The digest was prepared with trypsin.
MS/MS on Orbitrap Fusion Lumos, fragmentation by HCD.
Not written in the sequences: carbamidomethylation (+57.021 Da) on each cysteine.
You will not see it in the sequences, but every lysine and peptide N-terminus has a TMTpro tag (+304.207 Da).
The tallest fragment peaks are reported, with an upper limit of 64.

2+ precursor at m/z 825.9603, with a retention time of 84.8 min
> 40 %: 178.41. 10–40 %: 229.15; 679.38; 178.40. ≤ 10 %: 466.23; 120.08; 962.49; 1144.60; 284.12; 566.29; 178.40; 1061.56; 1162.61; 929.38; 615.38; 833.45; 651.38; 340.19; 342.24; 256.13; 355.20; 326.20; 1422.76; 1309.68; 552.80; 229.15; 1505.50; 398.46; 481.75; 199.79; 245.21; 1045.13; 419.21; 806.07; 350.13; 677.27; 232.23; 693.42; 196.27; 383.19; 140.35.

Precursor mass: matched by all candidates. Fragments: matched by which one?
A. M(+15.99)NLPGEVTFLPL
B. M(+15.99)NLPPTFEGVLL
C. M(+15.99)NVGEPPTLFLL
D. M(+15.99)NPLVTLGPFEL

A fits best.

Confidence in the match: 0.99
Explained peaks:
120.08  imm. F
229.15  y2
284.12  int PGE
342.24  y3
383.19  int PGEV
566.29  b2
615.38  b3-CH4SO
651.38  a3
679.38  b3
833.45  b5
962.49  b6
1061.56  b7
1144.60  b8-H2O
1162.61  b8
1309.68  b9
1422.76  b10